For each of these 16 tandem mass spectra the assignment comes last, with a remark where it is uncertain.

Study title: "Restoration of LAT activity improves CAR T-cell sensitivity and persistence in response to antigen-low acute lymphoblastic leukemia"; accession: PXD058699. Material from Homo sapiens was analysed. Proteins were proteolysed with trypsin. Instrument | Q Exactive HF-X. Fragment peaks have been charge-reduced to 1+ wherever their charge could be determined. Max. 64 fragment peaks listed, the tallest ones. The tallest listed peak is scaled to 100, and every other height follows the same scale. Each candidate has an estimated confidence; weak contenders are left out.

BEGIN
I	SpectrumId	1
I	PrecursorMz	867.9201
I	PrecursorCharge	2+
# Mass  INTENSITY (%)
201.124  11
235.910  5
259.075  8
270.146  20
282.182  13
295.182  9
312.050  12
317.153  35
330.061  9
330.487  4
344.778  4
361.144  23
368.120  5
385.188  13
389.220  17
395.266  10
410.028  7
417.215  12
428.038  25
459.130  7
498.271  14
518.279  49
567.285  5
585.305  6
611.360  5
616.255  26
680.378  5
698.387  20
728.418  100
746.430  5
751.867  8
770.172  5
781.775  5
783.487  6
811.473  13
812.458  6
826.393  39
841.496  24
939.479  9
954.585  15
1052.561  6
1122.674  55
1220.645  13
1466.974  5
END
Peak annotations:
295.182: y2
616.255: y5
826.393: y7
939.479: y8
1052.561: y9
1220.645: y11
201.124: b2
368.120: b3
518.279: y5-H3PO4
728.418: y7-H3PO4
841.496: y8-H3PO4
954.585: y9-H3PO4
1122.674: y11-H3PO4
270.146: b3-H3PO4
417.215: b4-H3PO4
585.305: b6-H3PO4
698.387: b7-H3PO4
811.473: b8-H3PO4
282.182: int. PAL
395.266: int. PALL
Interpretation: SIS(ph)FPALLPIPGS(ph)NR(+6), high, 85%; alternatively S(ph)ISFPALLPIPGS(ph)NR(+6), very low, 15%
The site of the modification is ambiguous.
Molecular formula: C66[13C]6H119N19O26P2; Calculated monoisotopic mass: 1733.8250 Da; Mass error: +0.4 ppm; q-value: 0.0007

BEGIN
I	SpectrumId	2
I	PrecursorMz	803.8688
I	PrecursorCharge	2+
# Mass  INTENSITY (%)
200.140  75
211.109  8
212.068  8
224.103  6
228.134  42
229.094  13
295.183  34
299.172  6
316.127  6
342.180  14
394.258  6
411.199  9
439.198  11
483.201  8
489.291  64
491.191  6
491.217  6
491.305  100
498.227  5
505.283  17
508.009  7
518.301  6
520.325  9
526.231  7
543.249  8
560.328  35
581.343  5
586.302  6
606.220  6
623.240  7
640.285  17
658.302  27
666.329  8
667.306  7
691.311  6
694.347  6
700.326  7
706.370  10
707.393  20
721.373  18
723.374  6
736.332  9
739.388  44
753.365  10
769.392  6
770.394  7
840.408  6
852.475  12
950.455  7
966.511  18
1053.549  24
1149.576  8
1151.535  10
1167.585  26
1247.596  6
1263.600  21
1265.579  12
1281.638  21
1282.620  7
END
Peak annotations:
560.328: y5
707.393: y6
228.134: b2
1281.638: y11-H3PO4
211.109: b2-NH3
491.191: b4-NH3
200.140: a2
Interpretation: NIS(ph)LM(ox)MNFQPPSK(+4), very low, 20%; alternatively NIS(ph)LMM(ox)NFQPPSK(+4), very low, 20%; alternatively something else, low, 60%
The site of the modification is ambiguous.

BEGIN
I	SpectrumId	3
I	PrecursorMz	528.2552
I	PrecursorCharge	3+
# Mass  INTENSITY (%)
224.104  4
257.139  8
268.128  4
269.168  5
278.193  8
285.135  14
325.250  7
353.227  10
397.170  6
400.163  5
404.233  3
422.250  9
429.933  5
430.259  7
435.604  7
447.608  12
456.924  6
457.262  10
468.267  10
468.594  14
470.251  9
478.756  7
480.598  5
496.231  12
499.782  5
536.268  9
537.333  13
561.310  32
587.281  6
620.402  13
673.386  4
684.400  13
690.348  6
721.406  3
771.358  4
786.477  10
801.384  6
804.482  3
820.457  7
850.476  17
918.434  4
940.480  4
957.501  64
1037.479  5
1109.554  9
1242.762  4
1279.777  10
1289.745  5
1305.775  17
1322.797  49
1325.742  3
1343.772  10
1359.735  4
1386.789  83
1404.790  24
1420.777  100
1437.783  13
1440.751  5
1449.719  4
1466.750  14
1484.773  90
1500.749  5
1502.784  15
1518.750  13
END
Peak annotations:
684.400: y5
325.250: b2
620.402: y5-CH4SO
850.476: y7-H3PO4
537.333: b4-H3PO4
269.168: b4-H3PO4++
801.384: b6-H3PO4
Interpretation: R(+6)R(+6)ET(ph)PS(ph)PR(+6)PM(ox)R(+6), moderate, 75%; alternatively something else, very low, 25%

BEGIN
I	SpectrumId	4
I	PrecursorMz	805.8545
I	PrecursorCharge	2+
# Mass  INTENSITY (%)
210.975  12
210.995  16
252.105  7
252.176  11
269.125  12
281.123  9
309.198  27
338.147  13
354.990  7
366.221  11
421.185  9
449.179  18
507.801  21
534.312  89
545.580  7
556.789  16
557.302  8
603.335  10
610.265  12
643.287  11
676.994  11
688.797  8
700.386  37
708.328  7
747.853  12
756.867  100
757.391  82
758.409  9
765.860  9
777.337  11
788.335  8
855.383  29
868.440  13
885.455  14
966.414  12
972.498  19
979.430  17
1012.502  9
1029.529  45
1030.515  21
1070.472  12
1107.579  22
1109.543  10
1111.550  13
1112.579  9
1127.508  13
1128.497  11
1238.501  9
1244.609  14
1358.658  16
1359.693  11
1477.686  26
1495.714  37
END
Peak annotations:
252.176: y2
309.198: y3
534.312: y5
855.383: y8
1070.472: y10
1127.508: y11
777.337: y16++
269.125: b4
603.335: y6-H3PO4
700.386: y7-H3PO4
885.455: y9-H3PO4
966.414: y9-NH3
972.498: y10-H3PO4
1029.529: y11-H3PO4
1244.609: y13-H3PO4
1358.658: y15-H3PO4
338.147: b5-H2O
610.265: b8-H2O
979.430: b12-H3PO4
756.867: precursor-H3PO4++
Interpretation: GPGGSQGSQGPS(ph)PQGAR(+6), very high, 99%
Molecular formula: C54[13C]6H98N23O27P; Calculated monoisotopic mass: 1609.6941 Da; Mass error: +0.2 ppm; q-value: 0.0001

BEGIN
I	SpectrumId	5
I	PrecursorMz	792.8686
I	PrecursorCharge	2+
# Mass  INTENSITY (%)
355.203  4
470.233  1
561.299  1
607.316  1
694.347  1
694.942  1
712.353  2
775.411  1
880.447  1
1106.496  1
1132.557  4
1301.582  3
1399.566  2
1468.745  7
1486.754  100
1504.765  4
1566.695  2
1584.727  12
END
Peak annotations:
355.203: y3
470.233: y4
712.353: y6
607.316: b5
694.347: y6-H2O
880.447: y8-H3PO4
775.411: b7-H3PO4
1132.557: b10-H3PO4
1584.727: precursor
Interpretation: ISR(+6)DEVS(ph)LEDSSR(+6), high, 90%
Molecular formula: C47[13C]12H102N19O29P; Calculated monoisotopic mass: 1583.7231 Da; Mass error: -0.3 ppm; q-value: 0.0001

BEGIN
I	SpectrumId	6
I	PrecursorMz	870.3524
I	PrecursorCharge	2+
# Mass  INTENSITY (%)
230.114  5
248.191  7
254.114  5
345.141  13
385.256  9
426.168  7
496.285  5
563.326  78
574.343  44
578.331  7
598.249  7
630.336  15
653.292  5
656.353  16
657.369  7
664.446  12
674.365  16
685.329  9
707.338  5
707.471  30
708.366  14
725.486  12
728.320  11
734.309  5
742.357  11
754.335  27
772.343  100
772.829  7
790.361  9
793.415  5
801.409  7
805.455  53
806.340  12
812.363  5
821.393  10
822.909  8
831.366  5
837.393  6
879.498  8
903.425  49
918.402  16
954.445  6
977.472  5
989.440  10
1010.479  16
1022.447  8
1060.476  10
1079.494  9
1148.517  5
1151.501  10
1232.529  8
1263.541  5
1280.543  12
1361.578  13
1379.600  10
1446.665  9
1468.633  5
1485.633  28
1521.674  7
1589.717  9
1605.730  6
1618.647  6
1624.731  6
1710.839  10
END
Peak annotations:
563.326: y5
831.366: y7
918.402: y8
989.440: y9
1060.476: y10
1232.529: y12
1485.633: y15-H3PO4
653.292: b8-H3PO4
Interpretation: VGS(ph)PSGDAASST(ph)PPSTR(+6), low, 50%; alternatively VGS(ph)PSGDAASS(ph)TPPSTR(+6), very low, 20%; alternatively VGSPS(ph)GDAASST(ph)PPSTR(+6), very low, 10%; alternatively VGS(ph)PSGDAAS(ph)STPPSTR(+6), very low, 5%; alternatively something else, very low, 15%
The site of the modification is ambiguous.

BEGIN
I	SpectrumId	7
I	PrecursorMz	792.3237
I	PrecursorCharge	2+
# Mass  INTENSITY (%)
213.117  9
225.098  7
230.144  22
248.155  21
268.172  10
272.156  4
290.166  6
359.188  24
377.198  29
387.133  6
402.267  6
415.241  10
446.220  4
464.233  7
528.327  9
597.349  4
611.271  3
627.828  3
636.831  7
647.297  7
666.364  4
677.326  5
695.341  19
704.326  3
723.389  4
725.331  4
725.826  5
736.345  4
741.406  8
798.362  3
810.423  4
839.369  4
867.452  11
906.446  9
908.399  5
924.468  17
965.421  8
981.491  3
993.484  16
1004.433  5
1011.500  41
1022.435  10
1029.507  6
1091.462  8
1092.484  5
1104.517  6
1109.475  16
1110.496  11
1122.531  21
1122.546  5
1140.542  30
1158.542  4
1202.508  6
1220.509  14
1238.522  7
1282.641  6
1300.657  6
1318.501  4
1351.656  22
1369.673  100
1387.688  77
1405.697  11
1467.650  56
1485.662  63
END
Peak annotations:
268.172: y2
415.241: y3
528.327: y4
248.155: b2
377.198: b3
464.233: b4
597.349: y5-H3PO4
741.406: y7-H3PO4
908.399: y8-H3PO4
965.421: y9-H3PO4
1022.435: y10-H3PO4
1109.475: y11-H3PO4
1238.522: y12-H3PO4
230.144: b2-H2O
359.188: b3-H2O
446.220: b4-H2O
647.297: b7-H3PO4
Interpretation: DK(+4)ESGGS(ph)GSS(ph)LFSR(+6), moderate, 80%; alternatively DK(+4)ESGGS(ph)GS(ph)SLFSR(+6), very low, 20%
The site of the modification is ambiguous.

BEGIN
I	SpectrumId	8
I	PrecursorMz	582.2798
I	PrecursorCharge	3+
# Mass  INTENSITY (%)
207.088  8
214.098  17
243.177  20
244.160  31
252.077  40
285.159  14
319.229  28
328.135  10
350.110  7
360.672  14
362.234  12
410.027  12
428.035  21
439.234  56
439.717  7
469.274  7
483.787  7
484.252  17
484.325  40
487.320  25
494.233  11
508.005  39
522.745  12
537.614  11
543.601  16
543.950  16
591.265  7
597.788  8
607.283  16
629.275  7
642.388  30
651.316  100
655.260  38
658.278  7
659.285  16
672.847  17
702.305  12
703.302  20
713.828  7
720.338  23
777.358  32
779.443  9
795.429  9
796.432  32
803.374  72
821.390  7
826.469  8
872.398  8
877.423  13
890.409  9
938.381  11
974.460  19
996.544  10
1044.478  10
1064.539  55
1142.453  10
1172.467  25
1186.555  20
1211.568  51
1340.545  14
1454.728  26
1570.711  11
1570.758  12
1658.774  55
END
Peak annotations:
439.234: y4
651.316: y6
285.159: b3
642.388: b7
826.469: b9
720.338: y7-H3PO4
360.672: y7-H3PO4++
821.390: y8-H3PO4
1142.453: y11-H2O
1570.711: y15-H2O
795.429: y16-H3PO4++
996.544: b11-H3PO4
Interpretation: GVQK(+4)PAGPSTS(ph)PDGNSR(+6), high, 90%
Molecular formula: C61[13C]6H108[2H]4N23O29P; Calculated monoisotopic mass: 1743.8186 Da; Mass error: -0.6 ppm

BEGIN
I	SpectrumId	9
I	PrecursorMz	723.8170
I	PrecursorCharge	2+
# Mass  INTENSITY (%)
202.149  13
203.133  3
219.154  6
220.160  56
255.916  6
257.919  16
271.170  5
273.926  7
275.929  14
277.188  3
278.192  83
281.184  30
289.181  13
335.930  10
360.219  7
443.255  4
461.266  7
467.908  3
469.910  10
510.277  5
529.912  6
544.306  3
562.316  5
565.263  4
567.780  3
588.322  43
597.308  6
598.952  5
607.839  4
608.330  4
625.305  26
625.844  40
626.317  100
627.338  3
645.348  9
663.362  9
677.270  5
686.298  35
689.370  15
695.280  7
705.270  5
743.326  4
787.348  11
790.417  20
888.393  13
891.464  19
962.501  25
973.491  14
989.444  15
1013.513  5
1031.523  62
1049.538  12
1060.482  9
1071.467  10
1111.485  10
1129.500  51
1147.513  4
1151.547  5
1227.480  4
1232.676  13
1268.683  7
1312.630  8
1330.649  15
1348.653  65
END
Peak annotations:
278.192: y2
686.298: y6
787.348: y7
888.393: y8
989.444: y9
1060.482: y10
1227.480: y11
220.160: b2
588.322: y6-H3PO4
689.370: y7-H3PO4
790.417: y8-H3PO4
891.464: y9-H3PO4
962.501: y10-H3PO4
1129.500: y11-H3PO4
202.149: b2-H2O
203.133: b2-NH3
289.181: b3-H3PO4
360.219: b4-H3PO4
461.266: b5-H3PO4
562.316: b6-H3PO4
663.362: b7-H3PO4
743.326: b7-H2O
1071.467: b11-H3PO4
Interpretation: SK(+4)S(ph)ATTTPSGS(ph)PR(+6), moderate, 70%; alternatively S(ph)K(+4)SATTTPSGS(ph)PR(+6), very low, 25%
The site of the modification is ambiguous.

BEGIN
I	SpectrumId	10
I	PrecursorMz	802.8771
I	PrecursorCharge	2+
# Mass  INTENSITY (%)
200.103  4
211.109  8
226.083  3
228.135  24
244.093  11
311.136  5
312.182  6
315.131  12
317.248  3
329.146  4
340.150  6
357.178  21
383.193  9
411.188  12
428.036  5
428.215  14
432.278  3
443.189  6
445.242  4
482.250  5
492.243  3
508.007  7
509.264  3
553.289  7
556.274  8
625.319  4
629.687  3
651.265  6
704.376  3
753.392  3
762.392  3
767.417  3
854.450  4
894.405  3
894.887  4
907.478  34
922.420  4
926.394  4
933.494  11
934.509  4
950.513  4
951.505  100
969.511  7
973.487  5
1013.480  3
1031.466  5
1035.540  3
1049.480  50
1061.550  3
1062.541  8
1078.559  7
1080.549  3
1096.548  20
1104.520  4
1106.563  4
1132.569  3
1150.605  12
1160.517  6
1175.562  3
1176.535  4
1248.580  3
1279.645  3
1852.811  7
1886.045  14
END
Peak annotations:
312.182: y2
651.265: y5
1049.480: y9
1248.580: y11
228.135: b2
357.178: b3
428.215: b4
556.274: b5
482.250: y4-H3PO4
553.289: y5-H3PO4
767.417: y7-H3PO4
854.450: y8-H3PO4
951.505: y9-H3PO4
1031.466: y9-H2O
1160.517: y10-NH3
1150.605: y11-H3PO4
1279.645: y12-H3PO4
211.109: b2-NH3
340.150: b3-NH3
411.188: b4-NH3
200.103: int. AQ
226.083: int. NE-H2O
244.093: int. NE
311.136: int. EAQ-H2O
315.131: int. NEA
329.146: int. EAQ
443.189: int. NEAQ
Interpretation: LNEAQPSTIATS(ph)MR(+6), moderate, 80%; alternatively LNEAQPSTIAT(ph)SMR(+6), very low, 15%
The site of the modification is ambiguous.

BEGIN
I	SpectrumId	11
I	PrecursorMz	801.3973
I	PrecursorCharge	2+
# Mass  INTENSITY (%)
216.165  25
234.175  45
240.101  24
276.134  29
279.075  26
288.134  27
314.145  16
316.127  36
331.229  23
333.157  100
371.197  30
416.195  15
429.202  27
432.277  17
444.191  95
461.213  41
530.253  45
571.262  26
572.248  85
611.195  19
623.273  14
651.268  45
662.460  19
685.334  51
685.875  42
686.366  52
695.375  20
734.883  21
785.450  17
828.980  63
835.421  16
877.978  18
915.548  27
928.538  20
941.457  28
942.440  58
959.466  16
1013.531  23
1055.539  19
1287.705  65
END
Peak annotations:
429.202: y3
530.253: y4
1013.531: y8
333.157: b3
461.213: b4
959.466: b8
279.075: y2-H2O
331.229: y3-H3PO4
432.277: y4-H3PO4
915.548: y8-H3PO4
316.127: b3-NH3
444.191: b4-NH3
571.262: b5-H2O
572.248: b5-NH3
685.334: b6-NH3
941.457: b8-H2O
942.440: b8-NH3
1287.705: b11-H2O
216.165: int. TK(+4)-H2O
234.175: int. TK(+4)
276.134: int. FQ
Interpretation: QGFQQLQELTK(+4)T(ph)P, high, 95%
Molecular formula: C67H105[2H]4N18O25P; Calculated monoisotopic mass: 1600.7800 Da; Mass error: +0.0 ppm; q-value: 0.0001

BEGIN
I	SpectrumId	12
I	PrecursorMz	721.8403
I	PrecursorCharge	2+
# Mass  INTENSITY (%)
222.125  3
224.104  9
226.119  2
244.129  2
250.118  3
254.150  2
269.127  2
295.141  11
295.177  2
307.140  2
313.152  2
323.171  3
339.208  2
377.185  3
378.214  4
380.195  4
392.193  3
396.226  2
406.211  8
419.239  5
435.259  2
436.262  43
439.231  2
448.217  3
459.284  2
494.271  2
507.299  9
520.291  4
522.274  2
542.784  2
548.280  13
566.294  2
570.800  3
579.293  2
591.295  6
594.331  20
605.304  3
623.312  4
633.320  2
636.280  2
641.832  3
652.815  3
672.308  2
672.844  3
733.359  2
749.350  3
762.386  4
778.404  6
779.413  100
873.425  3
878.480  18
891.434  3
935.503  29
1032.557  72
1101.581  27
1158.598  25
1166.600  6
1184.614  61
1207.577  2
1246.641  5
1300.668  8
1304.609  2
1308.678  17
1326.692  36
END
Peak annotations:
339.208: y3
436.262: y4
507.299: y5
594.331: y6
779.413: y8
878.480: y9
935.503: y10
1032.557: y11
244.129: b3
419.239: y4-NH3
762.386: y8-NH3
1101.581: y12-H3PO4
226.119: b3-H2O
313.152: b4-H3PO4
566.294: b7-H3PO4
623.312: b8-H3PO4
254.150: int. PGV
439.231: int. PGVGQ
Interpretation: AATS(ph)PGVGQSAPGTR(+6), very high, 98%
Molecular formula: C49[13C]6H94N19O24P; Calculated monoisotopic mass: 1441.6658 Da; Mass error: +0.2 ppm; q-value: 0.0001

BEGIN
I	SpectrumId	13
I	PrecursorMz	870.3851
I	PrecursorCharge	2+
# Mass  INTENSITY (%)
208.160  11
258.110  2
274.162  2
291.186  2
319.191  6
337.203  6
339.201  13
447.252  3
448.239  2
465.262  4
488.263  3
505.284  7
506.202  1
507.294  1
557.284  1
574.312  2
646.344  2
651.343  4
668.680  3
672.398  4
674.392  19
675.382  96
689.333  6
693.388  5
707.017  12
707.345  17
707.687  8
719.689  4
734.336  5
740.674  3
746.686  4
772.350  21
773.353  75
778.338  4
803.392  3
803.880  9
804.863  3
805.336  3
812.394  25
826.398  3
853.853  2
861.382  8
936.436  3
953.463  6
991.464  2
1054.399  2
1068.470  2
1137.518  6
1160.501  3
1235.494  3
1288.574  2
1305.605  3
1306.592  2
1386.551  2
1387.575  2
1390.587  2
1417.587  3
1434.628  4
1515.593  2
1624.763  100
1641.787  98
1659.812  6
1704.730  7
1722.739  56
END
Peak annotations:
208.160: y2
337.203: y3
465.262: y4
651.343: y5
953.463: y8
1235.494: y10
291.186: b2
505.284: b4
319.191: y3-H2O
447.252: y4-H2O
448.239: y4-NH3
936.436: y8-NH3
1137.518: y10-H3PO4
274.162: b2-NH3
574.312: b5-H3PO4
689.333: b6-H3PO4
991.464: b9-H3PO4
1305.605: b11-H3PO4
1386.551: b11-NH3
1434.628: b12-H3PO4
1515.593: b12-NH3
861.382: precursor-H2O++
Interpretation: QR(+6)VDS(ph)DQSSWQEGK(+4), moderate, 75%; alternatively QR(+6)VDSDQS(ph)SWQEGK(+4), very low, 10%; alternatively QR(+6)VDSDQSS(ph)WQEGK(+4), very low, 5%
The site of the modification is ambiguous.

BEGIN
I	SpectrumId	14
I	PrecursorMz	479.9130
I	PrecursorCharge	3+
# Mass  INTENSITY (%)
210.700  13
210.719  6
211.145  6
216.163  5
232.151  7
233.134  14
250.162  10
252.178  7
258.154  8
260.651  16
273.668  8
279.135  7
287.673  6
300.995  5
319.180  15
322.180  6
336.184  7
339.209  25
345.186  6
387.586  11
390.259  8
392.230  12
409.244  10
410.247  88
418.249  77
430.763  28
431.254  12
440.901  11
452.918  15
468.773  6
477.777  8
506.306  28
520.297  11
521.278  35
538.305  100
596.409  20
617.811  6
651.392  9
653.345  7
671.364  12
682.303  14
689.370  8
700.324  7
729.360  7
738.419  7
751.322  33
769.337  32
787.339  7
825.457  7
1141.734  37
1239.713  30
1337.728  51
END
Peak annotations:
252.178: y2
339.209: y3
410.247: y4
538.305: y5
651.392: y6
738.419: y7
825.457: y8
250.162: b2
700.324: b6
787.339: b7
322.180: y3-NH3
392.230: y4-H2O
520.297: y5-H2O
521.278: y5-NH3
260.651: y5-H2O++
232.151: b2-H2O
233.134: b2-NH3
319.180: b3-H3PO4
418.249: b4-H3PO4
258.154: b5-H3PO4++
682.303: b6-H2O
689.370: b7-H3PO4
769.337: b7-H2O
345.186: b7-H3PO4++
Interpretation: SR(+6)S(ph)VPSSLQASAR(+6), very high, 98%
Molecular formula: C42[13C]12H97N20O23P; Calculated monoisotopic mass: 1436.7176 Da; Mass error: -0.3 ppm; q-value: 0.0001

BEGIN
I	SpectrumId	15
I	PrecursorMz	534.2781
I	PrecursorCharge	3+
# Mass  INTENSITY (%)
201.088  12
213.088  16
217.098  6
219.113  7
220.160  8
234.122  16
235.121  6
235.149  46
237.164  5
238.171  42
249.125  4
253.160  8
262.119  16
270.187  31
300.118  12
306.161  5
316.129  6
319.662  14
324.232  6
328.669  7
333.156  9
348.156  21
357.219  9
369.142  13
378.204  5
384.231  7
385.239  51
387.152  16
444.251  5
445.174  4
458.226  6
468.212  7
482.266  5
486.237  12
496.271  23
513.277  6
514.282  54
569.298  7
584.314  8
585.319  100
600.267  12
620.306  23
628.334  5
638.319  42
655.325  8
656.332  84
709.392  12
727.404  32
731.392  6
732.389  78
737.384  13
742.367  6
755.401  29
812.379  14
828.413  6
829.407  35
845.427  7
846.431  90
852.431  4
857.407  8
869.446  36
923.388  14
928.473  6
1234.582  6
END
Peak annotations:
238.171: y2
385.239: y3
514.282: y4
585.319: y5
732.389: y6
846.431: y7
1234.582: y11
270.187: b2
482.266: b4
569.298: b5
656.332: b6
328.669: b6++
755.401: b7
378.204: b7++
869.446: b8
220.160: y2-H2O
496.271: y4-H2O
828.413: y7-H2O
829.407: y7-NH3
928.473: y8-NH3
253.160: b2-NH3
638.319: b6-H2O
319.662: b6-H2O++
737.384: b7-H2O
628.334: a6
727.404: a7
201.088: int. AE
213.088: int. PD
219.113: int. FA
234.122: int. NF-CO
235.121: int. HP
262.119: int. NF
300.118: int. PDS
333.156: int. NFA
348.156: int. FAE
387.152: int. PDSS
600.267: int. PDSSVN
Interpretation: K(+4)HPDSSVNFAEFSK(+4), very high, 99%
Molecular formula: C71H97[2H]8N19O23; Calculated monoisotopic mass: 1599.8133 Da; Mass error: -0.5 ppm; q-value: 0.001

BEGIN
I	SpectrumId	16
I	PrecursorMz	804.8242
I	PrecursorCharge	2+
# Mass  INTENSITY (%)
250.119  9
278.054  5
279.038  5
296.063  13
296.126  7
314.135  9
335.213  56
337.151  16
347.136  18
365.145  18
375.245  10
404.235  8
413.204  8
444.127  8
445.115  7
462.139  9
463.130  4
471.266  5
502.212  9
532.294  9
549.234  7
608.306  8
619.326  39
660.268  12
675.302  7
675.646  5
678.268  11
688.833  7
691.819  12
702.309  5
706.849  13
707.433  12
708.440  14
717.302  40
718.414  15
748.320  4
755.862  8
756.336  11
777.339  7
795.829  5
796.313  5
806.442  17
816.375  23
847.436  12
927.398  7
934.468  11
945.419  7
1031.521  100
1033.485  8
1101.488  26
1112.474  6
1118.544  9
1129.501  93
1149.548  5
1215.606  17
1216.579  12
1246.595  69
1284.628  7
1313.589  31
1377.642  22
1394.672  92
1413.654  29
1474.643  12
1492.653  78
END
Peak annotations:
335.213: y3
502.212: y4
717.302: y6
816.375: y7
945.419: y8
1129.501: y10
1313.589: y12
296.063: b2
404.235: y4-H3PO4
532.294: y5-H3PO4
619.326: y6-H3PO4
847.436: y8-H3PO4
927.398: y8-H2O
934.468: y9-H3PO4
1031.521: y10-H3PO4
1112.474: y10-NH3
1118.544: y11-H3PO4
1215.606: y12-H3PO4
608.306: y12-H3PO4++
691.819: y13-H3PO4++
278.054: b2-H2O
279.038: b2-NH3
462.139: b4-H2O
463.130: b4-NH3
795.829: precursor-H2O++
796.313: precursor-NH3++
296.126: int. PSE-H2O
314.135: int. PSE
413.204: int. PSEV
Interpretation: QS(ph)PSPSEVSQS(ph)PGR(+6), very high, 99%
Molecular formula: C52[13C]6H97N19O30P2; Calculated monoisotopic mass: 1607.6325 Da; Mass error: +0.8 ppm; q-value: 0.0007